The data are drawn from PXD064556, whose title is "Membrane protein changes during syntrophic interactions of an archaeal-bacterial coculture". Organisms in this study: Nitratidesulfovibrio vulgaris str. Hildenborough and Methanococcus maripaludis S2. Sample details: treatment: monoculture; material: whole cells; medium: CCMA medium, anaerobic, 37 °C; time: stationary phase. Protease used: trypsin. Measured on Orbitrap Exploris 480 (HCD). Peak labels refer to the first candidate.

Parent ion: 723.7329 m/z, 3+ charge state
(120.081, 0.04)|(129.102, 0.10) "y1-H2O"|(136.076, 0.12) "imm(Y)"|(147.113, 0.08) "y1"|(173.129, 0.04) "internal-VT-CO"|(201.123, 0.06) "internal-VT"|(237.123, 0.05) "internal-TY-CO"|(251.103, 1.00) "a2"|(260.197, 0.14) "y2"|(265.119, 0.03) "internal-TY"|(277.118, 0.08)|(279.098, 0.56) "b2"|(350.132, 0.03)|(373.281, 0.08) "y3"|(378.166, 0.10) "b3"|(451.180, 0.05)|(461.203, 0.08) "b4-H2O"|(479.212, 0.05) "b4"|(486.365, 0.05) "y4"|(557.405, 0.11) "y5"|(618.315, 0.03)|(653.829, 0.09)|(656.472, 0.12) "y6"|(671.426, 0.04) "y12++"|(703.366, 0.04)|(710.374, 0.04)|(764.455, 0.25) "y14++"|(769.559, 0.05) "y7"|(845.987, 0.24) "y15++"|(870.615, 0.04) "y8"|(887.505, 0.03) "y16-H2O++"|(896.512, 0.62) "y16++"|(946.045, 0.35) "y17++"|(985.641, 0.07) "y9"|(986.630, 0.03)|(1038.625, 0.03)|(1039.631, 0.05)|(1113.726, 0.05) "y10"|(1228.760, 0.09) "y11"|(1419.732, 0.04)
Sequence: DYVTYGEIDKDTLVALILK, almost certain
Precursor mass error: +7.0 ppm; Matched intensity: 89%; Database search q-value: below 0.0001; Protein match: Large ribosomal subunit protein uL30 (rpl30, Q6LXD2); Residues whose order the peaks leave open: D1-Y2, G6-E7